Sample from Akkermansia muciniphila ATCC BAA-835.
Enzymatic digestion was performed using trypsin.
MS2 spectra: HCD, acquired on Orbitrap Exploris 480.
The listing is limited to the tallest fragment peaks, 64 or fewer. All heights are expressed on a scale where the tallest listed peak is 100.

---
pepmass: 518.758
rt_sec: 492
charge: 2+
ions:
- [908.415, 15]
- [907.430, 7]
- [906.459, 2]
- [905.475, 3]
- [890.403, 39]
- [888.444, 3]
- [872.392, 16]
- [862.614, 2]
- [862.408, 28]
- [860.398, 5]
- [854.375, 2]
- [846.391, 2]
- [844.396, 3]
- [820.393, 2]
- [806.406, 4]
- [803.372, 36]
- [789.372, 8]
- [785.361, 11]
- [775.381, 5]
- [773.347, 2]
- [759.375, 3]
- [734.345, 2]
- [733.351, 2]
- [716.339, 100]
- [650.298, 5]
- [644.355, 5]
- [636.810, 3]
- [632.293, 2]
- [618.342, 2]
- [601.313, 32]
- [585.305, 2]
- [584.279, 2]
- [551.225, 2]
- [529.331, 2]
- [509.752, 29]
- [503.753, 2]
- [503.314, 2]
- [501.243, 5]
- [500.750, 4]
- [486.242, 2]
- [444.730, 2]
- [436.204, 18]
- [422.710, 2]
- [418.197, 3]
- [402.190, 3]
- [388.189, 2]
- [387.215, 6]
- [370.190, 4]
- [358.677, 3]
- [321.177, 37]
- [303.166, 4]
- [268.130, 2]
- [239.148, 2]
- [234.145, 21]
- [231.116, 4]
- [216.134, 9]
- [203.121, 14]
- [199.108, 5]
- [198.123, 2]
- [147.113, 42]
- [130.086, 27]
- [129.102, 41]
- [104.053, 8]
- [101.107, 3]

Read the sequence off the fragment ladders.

Precursor m/z 518.758, charge 2+, neutral mass 1035.501 Da.

y ladder (C-terminus first), start = water + proton (19.018):
y1 147.113: +128.095 = K
y2 234.145: +87.032 = S
y3 321.177: +87.032 = S
y4 436.204: +115.027 = D
y5 551.225: +115.021 = D
y6 650.298: +99.073 = V
y7 806.406: +156.108 = R
y8 905.475: +99.069 = V
Final y -> MH+: 131.03 = M

Reading from the N-terminal end, the b series starts at a proton (1.007):
b2 231.116: +230.109 = a gap, perhaps E + T, or M + V
b3 387.215: +156.099 = R
b5 601.313: +214.098 = a gap, perhaps D + V
b6 716.339: +115.026 = D
b7 803.372: +87.033 = S
b8 890.403: +87.031 = S
Final b -> MH+ less water: 128.10 = K

The match is MVRVDDSSK (calculated mass 1035.502 Da).

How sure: very high
Peak labels: 101.107: immonium K, 104.053: immonium M, 129.102: y1-H2O, 130.086: y1-NH3, 147.113: y1, 203.121: a2, 216.134: y2-H2O, 231.116: b2, 234.145: y2, 303.166: y3-H2O, 321.177: y3, 358.677: b6²⁺, 370.190: b3-NH3, 387.215: b3, 402.190: b7²⁺, 418.197: y4-H2O, 436.204: y4, 509.752: precursor-H2O²⁺, 551.225: y5, 601.313: b5, 632.293: y6-H2O, 650.298: y6, 716.339: b6, 775.381: a7, 785.361: b7-H2O, 789.372: y7-NH3, 803.372: b7, 806.406: y7, 862.408: a8, 872.392: b8-H2O, 888.444: y8-NH3, 890.403: b8, 905.475: y8